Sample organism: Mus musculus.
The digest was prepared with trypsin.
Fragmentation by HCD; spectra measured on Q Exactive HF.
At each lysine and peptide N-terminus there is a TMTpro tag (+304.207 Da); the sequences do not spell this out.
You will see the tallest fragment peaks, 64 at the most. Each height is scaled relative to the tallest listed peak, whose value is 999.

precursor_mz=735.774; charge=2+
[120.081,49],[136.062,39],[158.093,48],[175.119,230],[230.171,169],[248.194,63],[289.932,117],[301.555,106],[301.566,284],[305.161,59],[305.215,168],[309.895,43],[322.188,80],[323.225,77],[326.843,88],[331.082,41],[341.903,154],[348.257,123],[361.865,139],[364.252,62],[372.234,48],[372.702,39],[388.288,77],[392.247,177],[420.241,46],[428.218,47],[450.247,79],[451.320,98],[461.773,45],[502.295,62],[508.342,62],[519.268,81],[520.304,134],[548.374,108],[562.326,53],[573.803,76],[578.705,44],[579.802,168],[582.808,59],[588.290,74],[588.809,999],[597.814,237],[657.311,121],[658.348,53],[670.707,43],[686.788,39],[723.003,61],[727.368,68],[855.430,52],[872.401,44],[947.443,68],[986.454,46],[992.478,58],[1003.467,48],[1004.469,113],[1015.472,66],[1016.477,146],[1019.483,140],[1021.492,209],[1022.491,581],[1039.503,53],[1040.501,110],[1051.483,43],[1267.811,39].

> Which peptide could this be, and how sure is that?
SQS[Phospho]S[Phospho]S[Phospho]QFR
Certainty: 98%

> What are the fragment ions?
120.081,immonium F
158.093,y1-NH3
175.119,y1
305.161,y2-NH3
305.215,tag ion
322.188,y2
364.252,a1
392.247,b1
450.247,y3
502.295,b2-H2O
519.268,y4-H3PO4
520.304,b2
686.788,prec-H3PO4++

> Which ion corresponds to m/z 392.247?
That's b1 at m/z 392.247, in other words the first residue (S), charge 1+.

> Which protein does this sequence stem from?
Serine/threonine-protein phosphatase 2A 56 kDa regulatory subunit epsilon isoform (Ppp2r5e, Q61151), residues 30 to 37.